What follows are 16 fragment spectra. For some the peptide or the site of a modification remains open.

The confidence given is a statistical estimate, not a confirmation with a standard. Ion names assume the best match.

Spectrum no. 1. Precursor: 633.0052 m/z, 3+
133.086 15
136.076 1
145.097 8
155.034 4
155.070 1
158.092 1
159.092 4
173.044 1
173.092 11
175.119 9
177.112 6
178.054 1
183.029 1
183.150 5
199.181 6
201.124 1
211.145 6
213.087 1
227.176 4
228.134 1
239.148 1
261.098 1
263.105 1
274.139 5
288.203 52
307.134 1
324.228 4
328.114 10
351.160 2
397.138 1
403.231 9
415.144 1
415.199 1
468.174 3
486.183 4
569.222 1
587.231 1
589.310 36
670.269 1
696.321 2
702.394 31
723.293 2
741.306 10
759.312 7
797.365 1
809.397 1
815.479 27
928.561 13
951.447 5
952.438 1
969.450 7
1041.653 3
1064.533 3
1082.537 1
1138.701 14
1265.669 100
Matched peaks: y2+ (288.20), y4+ (589.31), y5+ (702.39), y6+ (815.48), y9+ (1138.70), y7+ (928.56), b2+ (173.09), b8-H2O+ (741.31), int. PDD (328.11), y1+ (175.12), y3+ (403.23), a2+ (145.10), b8+ (759.31), b10+ (969.45), int. LI-CO (199.18), int. PL (211.15), int. PL-CO (183.15), b3+ (274.14), b10-H2O+ (951.45), imm W (159.09), int. LI (227.18), int. PLI (324.23), int. PDDSA (486.18), b11-H2O+ (1064.53), y8+ (1041.65), b11+ (1082.54), b7-H2O+ (670.27), int. PD (213.09), y1-NH3+ (158.09), int. PDDS (415.14), int. LWD (415.20)
Ranking: {"TATPDDSAPLILLWDLR": "confident"}

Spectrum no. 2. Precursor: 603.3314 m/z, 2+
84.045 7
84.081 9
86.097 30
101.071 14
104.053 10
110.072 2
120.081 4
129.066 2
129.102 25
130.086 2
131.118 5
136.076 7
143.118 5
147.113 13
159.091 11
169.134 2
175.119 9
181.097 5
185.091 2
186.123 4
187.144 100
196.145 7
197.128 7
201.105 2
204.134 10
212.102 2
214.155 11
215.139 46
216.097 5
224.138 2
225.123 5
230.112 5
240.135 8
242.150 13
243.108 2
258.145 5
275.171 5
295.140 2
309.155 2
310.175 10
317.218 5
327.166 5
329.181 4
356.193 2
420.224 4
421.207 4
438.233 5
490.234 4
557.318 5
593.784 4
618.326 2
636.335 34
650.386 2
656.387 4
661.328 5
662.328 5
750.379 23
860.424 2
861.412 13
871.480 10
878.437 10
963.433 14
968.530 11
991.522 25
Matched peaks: a2+ (187.14), b2+ (215.14), y5+ (636.34), imm L/I (86.10), y1-H2O+ (129.10), y8+ (991.52), y6+ (750.38), imm Q (101.07), int. IQ (242.15), y7-NH3+ (861.41), y1+ (147.11), int. IQ-CO (214.16), y7+ (878.44), y2+ (310.18), imm K-NH3 (84.08), imm Y (136.08), b2-H2O+ (197.13), imm Q-NH3 (84.05), int. PTQ (327.17), int. TQ (230.11), y3+ (438.23), y3-H2O+ (420.22), y3-NH3+ (421.21), y1-NH3+ (130.09), int. QN (243.11), int. NP (212.10), y7-H2O+ (860.42), int. PTQ-H2O (309.16), int. IQN (356.19), y5-H2O+ (618.33)
Ranking: {"TIIQNPTQYK": "confident"}

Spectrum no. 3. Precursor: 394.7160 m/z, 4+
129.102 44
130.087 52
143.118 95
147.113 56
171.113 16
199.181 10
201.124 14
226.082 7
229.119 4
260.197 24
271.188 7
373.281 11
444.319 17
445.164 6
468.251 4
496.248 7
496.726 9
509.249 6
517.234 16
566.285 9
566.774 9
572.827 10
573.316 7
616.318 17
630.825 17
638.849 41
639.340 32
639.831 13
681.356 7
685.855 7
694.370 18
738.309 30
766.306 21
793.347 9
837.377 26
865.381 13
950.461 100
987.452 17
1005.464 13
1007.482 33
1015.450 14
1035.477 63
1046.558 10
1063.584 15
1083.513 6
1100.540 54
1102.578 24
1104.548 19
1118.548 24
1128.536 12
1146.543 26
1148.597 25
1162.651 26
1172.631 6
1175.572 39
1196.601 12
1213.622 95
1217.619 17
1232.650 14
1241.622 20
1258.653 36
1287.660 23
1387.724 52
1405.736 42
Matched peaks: none
Ranking: none found

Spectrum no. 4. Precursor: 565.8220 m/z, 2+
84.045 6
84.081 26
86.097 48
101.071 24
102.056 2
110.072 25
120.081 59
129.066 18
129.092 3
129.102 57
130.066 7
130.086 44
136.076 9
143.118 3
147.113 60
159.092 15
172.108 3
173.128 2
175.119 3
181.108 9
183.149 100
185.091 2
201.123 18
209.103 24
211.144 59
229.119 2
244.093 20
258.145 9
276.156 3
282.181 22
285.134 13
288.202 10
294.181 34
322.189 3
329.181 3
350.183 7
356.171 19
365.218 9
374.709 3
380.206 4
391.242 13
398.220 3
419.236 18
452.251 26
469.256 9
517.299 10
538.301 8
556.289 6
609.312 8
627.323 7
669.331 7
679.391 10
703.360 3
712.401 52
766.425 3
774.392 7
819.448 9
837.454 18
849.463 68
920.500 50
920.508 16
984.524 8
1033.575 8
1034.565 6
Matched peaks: a2+ (183.15), y7+ (849.46), y1+ (147.11), b2+ (211.14), imm F (120.08), y1-H2O+ (129.10), y6+ (712.40), y8+ (920.50), imm L/I (86.10), y1-NH3+ (130.09), y2+ (294.18), y4+ (452.25), imm K-NH3 (84.08), imm H (110.07), int. AH (209.10), b3+ (282.18), int. AHF (356.17), b8+ (837.45), int. IS (201.12), b4+ (419.24), int. HF (285.13), a4+ (391.24), b6+ (679.39), y9++ (517.30), y3+ (365.22), b8-H2O+ (819.45), int. AH-CO (181.11), int. LAHF (469.26), b9+ (984.52), y9+ (1033.58), b7+ (766.43), int. LAH (322.19), int. HFI (398.22), b7-H2O++ (374.71), int. IS-CO (173.13)
Ranking: {"PLAHFISAFK": "confident"}

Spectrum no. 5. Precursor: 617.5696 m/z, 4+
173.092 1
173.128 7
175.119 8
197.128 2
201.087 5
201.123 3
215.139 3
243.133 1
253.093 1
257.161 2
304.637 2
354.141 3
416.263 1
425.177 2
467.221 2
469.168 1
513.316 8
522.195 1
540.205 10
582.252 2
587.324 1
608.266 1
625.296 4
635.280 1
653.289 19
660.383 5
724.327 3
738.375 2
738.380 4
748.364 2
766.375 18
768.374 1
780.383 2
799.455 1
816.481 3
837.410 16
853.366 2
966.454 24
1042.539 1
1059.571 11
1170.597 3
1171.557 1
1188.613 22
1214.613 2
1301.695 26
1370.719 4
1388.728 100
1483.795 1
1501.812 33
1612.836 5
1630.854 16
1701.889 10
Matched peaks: y12+ (1388.73), y13+ (1501.81), y11+ (1301.70), b9+ (966.45), y10+ (1188.61), b6+ (653.29), b7+ (766.38), b8+ (837.41), y14+ (1630.85), y9+ (1059.57), b5+ (540.21), y15+ (1701.89), y5+ (513.32), y1+ (175.12), int. IS-CO (173.13), y14-H2O+ (1612.84), int. AE (201.09), y6+ (660.38), y12-H2O+ (1370.72), a6+ (625.30), a7+ (738.38), int. IS (201.12), y7+ (816.48), int. EI-CO (215.14), y10-H2O+ (1170.60), int. DTH (354.14), b7-H2O+ (748.36), y5++ (257.16), b4+ (425.18), int. THDL (467.22), int. AE-CO (173.09), b6-H2O+ (635.28), y7-NH3+ (799.46), int. HD (253.09), int. EI (243.13), y4+ (416.26), y9-NH3+ (1042.54), int. DTHD (469.17), b5-H2O+ (522.20), y13-H2O+ (1483.80)
Ranking: {"ADTHDLLAEISLENERFPAAVR": "confident"}

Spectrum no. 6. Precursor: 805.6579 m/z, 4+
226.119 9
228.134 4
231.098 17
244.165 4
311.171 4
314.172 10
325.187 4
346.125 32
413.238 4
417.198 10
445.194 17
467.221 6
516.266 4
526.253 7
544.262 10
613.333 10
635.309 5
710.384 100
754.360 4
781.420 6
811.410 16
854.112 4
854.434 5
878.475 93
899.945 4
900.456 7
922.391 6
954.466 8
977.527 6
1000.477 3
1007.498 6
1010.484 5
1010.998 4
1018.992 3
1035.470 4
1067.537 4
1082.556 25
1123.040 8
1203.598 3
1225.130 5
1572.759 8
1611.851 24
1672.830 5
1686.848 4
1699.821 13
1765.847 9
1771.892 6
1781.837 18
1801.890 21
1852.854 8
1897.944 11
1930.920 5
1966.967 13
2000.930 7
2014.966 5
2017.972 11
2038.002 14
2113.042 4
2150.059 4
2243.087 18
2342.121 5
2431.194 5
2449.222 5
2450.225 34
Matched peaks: y7+ (710.38), y9+ (878.48), b3+ (346.13), b17+ (1801.89), b21+ (2243.09), y17+ (1781.84), b4+ (445.19), b2+ (231.10), b19+ (2017.97), y6+ (613.33), b5+ (544.26), int. DVV (314.17), a4+ (417.20), int. QP (226.12), y18+ (1852.85), b5-H2O+ (526.25), b19-NH3+ (2000.93), int. PPSNA (467.22), y10+ (977.53), y8+ (781.42), y24-H2O+ (2431.19), y24++ (1225.13), b18+ (1930.92), b22+ (2342.12), y24+ (2449.22), y20-NH3++ (1010.48), y2+ (244.17), int. VQP (325.19), y21+ (2150.06), b7-NH3+ (754.36), int. VQ (228.13), int. DVVV (413.24), a5+ (516.27), y20++ (1018.99)
Ranking: {"TEDVVVQPTTIAIAPIDESPQVPAPPSNAPK, carrying a calcium ion in place of two protons (+37.947 Da) at an undetermined site": "fairly confident"}

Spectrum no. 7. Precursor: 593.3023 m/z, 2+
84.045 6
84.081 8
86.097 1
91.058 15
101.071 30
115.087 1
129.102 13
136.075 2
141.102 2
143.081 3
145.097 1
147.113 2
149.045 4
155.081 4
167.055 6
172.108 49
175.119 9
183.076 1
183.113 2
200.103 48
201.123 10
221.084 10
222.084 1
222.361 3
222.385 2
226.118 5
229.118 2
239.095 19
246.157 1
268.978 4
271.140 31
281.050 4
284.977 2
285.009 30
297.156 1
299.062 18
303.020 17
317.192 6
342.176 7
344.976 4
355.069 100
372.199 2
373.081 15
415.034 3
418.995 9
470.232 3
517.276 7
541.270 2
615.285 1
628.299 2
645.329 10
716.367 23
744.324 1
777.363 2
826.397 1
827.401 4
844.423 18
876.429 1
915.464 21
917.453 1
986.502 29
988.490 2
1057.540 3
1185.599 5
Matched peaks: a2+ (172.11), b2+ (200.10), b3+ (271.14), a1+ (101.07), y10+ (986.50), y7+ (716.37), y9+ (915.46), y8+ (844.42), y6+ (645.33), y1+ (175.12), b4+ (342.18), y5+ (517.28), imm E-H2O (84.05), y3+ (317.19), precursor+ (1185.60), y8-NH3+ (827.40), b5+ (470.23), int. AA (143.08), y11+ (1057.54), b6+ (541.27), y6-NH3+ (628.30), y2+ (246.16), int. AA-CO (115.09)
Ranking: {"(+57.02)-AAAAQAQAEAAR": "fairly confident"}

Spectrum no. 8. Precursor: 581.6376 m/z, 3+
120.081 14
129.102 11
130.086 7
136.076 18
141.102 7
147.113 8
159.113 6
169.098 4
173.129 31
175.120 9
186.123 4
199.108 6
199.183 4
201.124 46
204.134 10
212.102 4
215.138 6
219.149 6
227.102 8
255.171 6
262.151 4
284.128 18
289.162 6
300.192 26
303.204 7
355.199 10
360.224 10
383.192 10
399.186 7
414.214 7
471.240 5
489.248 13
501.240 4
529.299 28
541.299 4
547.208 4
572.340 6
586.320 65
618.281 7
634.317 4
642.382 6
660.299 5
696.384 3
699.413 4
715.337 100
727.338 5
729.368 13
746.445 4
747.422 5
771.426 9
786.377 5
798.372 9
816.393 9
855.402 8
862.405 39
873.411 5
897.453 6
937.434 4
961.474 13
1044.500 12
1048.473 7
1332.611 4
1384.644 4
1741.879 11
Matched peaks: y5+ (529.30), imm Y (136.08), y1-H2O+ (129.10), y7+ (771.43), b7-H2O+ (855.40), y1+ (147.11), y3+ (303.20), b3+ (414.21), y1-NH3+ (130.09), y6+ (642.38), b6+ (786.38), b7+ (873.41)
Ranking: {"YIHSVE(+57.02)SVEIPEGVK": "doubtful", "(+57.02)-YIHSVESVEIPEGVK": "doubtful", "YIH(+57.02)SVESVEIPEGVK": "doubtful", "YIHSVESVEIPE(+57.02)GVK": "doubtful"}
The doubt is over which residue is modified.

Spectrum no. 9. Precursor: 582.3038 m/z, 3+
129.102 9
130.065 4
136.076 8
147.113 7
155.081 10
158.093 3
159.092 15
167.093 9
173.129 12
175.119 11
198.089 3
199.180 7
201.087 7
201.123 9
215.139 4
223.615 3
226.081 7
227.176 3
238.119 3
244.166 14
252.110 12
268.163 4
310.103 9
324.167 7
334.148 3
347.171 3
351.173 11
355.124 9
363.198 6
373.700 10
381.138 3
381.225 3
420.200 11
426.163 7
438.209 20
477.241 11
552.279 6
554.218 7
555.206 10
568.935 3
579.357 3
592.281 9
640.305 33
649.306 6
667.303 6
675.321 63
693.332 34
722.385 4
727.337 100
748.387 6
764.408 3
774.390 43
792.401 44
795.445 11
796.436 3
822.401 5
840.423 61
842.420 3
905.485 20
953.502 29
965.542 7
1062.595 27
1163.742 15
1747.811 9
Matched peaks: y6+ (727.34), b7-H2O+ (675.32), y7+ (840.42), b8+ (792.40), b8-H2O+ (774.39), b7+ (693.33), y5+ (640.31), y8+ (953.50), b9+ (905.49), b4+ (438.21), int. TV-CO (173.13), b2+ (252.11), y4+ (477.24), b3+ (351.17), y1+ (175.12), b4-H2O+ (420.20), int. PG (155.08), b6+ (592.28), int. TV (201.12), a1+ (167.09), imm Y (136.08), int. LL-CO (199.18), y3+ (363.20), y7-H2O+ (822.40), y1-NH3+ (158.09), int. LL (227.18), b7++ (347.17), a8+ (764.41)
Ranking: {"(+57.02)-HGVSPGTVLLSYNTSR": "tentative", "H(+57.02)GVSPGTVLLSYNTSR": "doubtful"}
The doubt is over which residue is modified.

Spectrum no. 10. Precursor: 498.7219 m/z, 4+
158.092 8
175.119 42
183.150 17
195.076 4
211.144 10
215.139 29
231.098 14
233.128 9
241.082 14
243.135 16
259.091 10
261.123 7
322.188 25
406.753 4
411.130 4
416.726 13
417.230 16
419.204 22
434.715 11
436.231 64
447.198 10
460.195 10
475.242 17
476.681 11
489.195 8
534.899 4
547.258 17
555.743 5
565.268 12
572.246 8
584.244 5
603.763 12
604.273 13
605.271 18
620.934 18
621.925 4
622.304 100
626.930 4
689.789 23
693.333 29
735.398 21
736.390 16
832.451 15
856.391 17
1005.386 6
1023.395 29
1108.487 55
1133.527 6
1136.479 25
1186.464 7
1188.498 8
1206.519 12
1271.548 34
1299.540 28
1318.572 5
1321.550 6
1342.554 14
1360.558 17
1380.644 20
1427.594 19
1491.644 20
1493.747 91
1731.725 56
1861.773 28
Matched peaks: none
Ranking: none found

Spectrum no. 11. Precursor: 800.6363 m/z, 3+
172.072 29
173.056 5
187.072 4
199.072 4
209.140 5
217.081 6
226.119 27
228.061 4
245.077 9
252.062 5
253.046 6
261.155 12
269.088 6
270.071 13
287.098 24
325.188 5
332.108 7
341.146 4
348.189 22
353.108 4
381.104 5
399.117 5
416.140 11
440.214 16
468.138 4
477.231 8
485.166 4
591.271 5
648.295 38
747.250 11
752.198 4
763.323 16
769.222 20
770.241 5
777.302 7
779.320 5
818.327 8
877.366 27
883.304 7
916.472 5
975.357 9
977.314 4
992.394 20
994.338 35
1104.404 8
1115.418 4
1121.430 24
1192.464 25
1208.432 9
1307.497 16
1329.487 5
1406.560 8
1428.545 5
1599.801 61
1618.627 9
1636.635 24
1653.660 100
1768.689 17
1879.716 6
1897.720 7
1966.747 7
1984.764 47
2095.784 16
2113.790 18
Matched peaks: none
Ranking: unknown

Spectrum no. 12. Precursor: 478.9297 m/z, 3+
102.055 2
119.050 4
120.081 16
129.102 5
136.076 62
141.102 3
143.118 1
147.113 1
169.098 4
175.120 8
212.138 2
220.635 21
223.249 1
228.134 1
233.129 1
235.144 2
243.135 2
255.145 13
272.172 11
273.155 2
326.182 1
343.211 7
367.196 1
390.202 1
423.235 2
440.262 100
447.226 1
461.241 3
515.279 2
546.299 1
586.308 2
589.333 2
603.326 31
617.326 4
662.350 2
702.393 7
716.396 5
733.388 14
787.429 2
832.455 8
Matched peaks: y4+ (440.26), imm Y (136.08), y5+ (603.33), y4++ (220.64), imm F (120.08), b6+ (733.39), b2-H2O+ (255.15), y2+ (272.17), y1+ (175.12), b7+ (832.46), y3+ (343.21), y6+ (702.39), int. PA (169.10), int. PA-CO (141.10), int. LEFA (461.24), b2+ (273.16), int. LE (243.14), y4-NH3+ (423.24), b4+ (515.28), b5+ (662.35), imm E (102.06), int. EFAV (447.23), int. LEF (390.20), y3-NH3+ (326.18), b6++ (367.20)
Ranking: {"(+57.02)-SKLEFAVYPAPR": "leaning"}

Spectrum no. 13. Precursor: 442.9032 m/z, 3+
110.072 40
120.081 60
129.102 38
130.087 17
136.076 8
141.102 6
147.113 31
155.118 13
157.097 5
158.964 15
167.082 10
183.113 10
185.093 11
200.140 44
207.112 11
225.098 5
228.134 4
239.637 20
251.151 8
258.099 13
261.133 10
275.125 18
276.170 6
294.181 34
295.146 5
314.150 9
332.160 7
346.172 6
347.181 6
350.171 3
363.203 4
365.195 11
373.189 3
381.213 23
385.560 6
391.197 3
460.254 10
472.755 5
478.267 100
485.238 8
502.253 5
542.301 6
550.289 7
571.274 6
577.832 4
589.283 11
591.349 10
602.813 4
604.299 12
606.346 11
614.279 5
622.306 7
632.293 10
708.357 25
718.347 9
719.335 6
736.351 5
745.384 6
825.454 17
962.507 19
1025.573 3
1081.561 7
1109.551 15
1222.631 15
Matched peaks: y4+ (478.27), imm F (120.08), a2+ (200.14), imm H (110.07), y1-H2O+ (129.10), y2+ (294.18), y1+ (147.11), a6+ (708.36), y3+ (381.21), y4++ (239.64), y8+ (962.51), int. HH (275.13), y1-NH3+ (130.09), y7+ (825.45), b5+ (589.28), int. PS (185.09), b3+ (365.20), int. PS-H2O (167.08), y4-H2O+ (460.25), y5+ (591.35), int. PSF-H2O (314.15), b6-H2O+ (718.35), int. IH (251.15), int. PSF (332.16), y9++ (550.29), y9-H2O+ (1081.56), b3-H2O+ (347.18), b5-H2O+ (571.27), y2-H2O+ (276.17), b6+ (736.35), b5++ (295.15), int. HS (225.10), b4+ (502.25), int. PS-CO (157.10), y8-H2O++ (472.76), y3-H2O+ (363.20), b2+ (228.13)
Ranking: {"NIHHSFLPSFK": "confident"}

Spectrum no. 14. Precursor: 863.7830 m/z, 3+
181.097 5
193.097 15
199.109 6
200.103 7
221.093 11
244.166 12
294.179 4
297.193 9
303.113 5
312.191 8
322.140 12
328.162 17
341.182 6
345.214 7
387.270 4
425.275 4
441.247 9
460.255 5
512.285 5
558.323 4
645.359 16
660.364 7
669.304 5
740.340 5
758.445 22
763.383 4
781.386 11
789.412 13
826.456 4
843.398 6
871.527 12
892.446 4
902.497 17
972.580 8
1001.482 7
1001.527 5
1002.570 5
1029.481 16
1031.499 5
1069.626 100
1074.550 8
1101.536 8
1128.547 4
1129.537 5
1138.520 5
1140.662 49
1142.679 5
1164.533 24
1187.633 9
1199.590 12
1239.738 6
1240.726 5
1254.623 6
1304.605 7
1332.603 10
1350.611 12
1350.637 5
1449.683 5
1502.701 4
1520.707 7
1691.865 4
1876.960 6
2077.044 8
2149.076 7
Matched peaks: y10+ (1069.63), y11+ (1140.66), b11+ (1164.53), y7+ (758.45), y6+ (645.36), a2+ (193.10), y8+ (871.53), b3+ (322.14), y2+ (244.17), b12+ (1350.61), b2+ (221.09), b7+ (781.39), b12-H2O+ (1332.60), int. PAK (297.19), int. PTI (312.19), y9+ (972.58), b14+ (1520.71), y3+ (345.21), y12+ (1239.74), int. TP (199.11), int. PNGN(+0.98)WV (669.30), int. TP-H2O (181.10), b13+ (1449.68), b10-H2O+ (1031.50), int. PAKY (460.26), b7-H2O+ (763.38), b14-H2O+ (1502.70), y5+ (558.32), int. PTII (425.28)
Ranking: {"GYTPAKYPNGN(+0.98)WVAPTIISNVTPK": "tentative", "GYTPAKYPN(+0.98)GNWVAPTIISNVTPK": "tentative"}
The doubt is over which residue is modified.

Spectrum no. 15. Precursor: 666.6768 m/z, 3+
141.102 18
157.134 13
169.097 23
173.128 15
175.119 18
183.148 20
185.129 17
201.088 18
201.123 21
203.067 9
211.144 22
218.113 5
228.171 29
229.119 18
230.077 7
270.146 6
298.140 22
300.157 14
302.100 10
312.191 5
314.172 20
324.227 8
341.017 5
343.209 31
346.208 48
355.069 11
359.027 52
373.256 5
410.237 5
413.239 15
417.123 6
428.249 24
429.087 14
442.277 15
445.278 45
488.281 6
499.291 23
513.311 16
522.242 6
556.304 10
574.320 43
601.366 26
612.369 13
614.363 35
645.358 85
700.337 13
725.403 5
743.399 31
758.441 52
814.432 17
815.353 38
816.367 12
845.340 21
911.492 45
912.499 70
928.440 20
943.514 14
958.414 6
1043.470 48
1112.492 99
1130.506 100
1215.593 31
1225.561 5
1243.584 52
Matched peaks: y9+ (911.49), y6+ (614.36), y7+ (743.40), y3+ (343.21), y1+ (175.12), y8+ (814.43), y5+ (513.31), y4+ (442.28), b3+ (302.10), b4+ (417.12), y7-H2O+ (725.40)
Ranking: {"ADDDVFTPIIPAETAVPAR": "fairly confident"}

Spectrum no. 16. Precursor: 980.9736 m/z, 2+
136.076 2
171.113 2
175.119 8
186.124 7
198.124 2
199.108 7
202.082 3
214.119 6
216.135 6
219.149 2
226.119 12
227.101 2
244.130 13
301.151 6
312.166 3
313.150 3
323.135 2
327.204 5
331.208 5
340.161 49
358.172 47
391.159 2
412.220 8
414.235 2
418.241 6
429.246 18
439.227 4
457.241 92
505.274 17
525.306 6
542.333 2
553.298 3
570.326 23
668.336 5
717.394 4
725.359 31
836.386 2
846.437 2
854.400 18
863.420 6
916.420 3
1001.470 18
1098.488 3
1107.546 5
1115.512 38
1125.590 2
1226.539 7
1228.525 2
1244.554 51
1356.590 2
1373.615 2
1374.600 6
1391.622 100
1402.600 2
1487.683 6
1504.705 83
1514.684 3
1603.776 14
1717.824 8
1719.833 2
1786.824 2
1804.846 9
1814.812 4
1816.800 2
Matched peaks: y12+ (1391.62), b4+ (457.24), y13+ (1504.71), y11+ (1244.55), b3-H2O+ (340.16), b3+ (358.17), y10+ (1115.51), y7+ (725.36), b5+ (570.33), y8+ (854.40), y9+ (1001.47), a4+ (429.25), y5+ (505.27), y14+ (1603.78), b2+ (244.13), b2-H2O+ (226.12), y16+ (1804.85), y15+ (1717.82), y1+ (175.12), y11-H2O+ (1226.54), int. NV-CO (186.12), y4+ (418.24), y12-NH3+ (1374.60), a2+ (216.14), int. SNV (301.15), y13-NH3+ (1487.68), int. NV (214.12), y3+ (331.21), y6+ (668.34), int. NVL (327.20), b9+ (1107.55), b6+ (717.39), b4-H2O+ (439.23), y10-NH3+ (1098.49), int. SN (202.08), b5-NH3+ (553.30), y12-H2O+ (1373.62), imm Y (136.08), y8-H2O+ (836.39), a5+ (542.33), int. FEN (391.16), int. SNVL (414.24), b16+ (1786.82), b7+ (846.44)
Ranking: {"(+57.02)-VSNVLFENFEGYSSGVR": "fairly confident"}

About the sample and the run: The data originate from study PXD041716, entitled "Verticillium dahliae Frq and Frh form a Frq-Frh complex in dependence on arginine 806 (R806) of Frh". The analysed material came from Verticillium dahliae JR2. The proteins underwent trypsin digestion. The instrument used was Q Exactive HF. Note that fragments of known charge are reported as if singly charged.